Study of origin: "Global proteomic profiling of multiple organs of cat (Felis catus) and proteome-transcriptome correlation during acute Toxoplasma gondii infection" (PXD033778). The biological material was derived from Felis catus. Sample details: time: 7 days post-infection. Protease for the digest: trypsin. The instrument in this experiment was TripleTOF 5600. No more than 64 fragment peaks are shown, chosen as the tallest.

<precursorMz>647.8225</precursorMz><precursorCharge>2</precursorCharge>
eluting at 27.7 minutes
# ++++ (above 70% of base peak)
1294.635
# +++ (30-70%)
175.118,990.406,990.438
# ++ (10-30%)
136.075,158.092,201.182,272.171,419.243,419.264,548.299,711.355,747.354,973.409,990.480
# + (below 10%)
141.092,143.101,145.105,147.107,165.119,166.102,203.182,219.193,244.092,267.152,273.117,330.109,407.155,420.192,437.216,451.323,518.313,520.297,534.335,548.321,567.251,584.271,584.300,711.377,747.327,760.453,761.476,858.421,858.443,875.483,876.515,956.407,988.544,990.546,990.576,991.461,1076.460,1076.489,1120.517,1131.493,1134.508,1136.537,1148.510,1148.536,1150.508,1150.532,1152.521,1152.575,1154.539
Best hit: (+304.21)-NEYFFDR [strong, 95%]
Modified residues: an iTRAQ 8-plex tag on the N-terminus
Chemical formula: C53[13C]7H83N14[15N]O17
Theoretical neutral mass: 1293.6297 Da
Share of listed intensity explained: 40%
Backbone bonds with an ion: 4 of 6
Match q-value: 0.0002
Neutral mass: 1293.630 Da
Residues the ladder does not order: N1-E2, F5-D6
Peak identities: 136.075 is imm Y | 158.092 is y1-NH3 | 175.118 is y1 | 273.117 is y2-NH3 | 420.192 is y3-NH3 | 437.216 is y3 | 520.297 is a2 | 548.299 is b2 | 567.251 is y4-NH3 | 711.355 is b3 | 747.354 is y5 | 858.421 is b4 | 1120.517 is b6 | 1294.635 is p